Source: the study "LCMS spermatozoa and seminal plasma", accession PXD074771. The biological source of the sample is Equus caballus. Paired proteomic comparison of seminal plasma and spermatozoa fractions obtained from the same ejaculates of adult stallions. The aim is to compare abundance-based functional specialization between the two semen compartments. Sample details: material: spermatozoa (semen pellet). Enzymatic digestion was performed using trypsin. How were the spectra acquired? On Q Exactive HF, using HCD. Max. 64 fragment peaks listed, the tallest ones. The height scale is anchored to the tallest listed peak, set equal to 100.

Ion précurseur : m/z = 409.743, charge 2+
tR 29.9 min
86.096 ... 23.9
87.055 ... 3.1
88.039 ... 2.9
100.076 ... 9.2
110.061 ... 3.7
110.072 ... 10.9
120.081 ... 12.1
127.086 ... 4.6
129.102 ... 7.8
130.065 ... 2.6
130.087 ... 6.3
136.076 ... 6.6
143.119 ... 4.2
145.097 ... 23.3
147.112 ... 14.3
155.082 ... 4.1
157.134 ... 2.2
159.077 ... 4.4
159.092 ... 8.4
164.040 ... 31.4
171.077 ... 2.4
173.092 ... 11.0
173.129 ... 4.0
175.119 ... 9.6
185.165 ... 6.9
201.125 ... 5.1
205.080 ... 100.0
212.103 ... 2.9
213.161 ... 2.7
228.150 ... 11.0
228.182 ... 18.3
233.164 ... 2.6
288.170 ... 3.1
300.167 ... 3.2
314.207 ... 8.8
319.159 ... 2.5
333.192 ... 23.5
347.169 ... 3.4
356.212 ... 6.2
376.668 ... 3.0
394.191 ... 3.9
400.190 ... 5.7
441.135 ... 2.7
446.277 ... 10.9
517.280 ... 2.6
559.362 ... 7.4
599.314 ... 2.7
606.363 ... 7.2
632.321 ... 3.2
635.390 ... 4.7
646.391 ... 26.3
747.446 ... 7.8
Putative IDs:
* ATSLLWK 99%
Mods: none
Intensity explained: 37%
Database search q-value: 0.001
Neutral mass: 817.471 Da
Fragment matches: immonium L/I at 86.096 | y1-H2O at 129.102 | y1-NH3 at 130.087 | a2 at 145.097 | y1 at 147.112 | b2-H2O at 155.082 | immonium W at 159.092 | b2 at 173.092 | int(SLL) at 314.207 | y2 at 333.192 | y3 at 446.277 | y4 at 559.362 | y5 at 646.391 | y6 at 747.446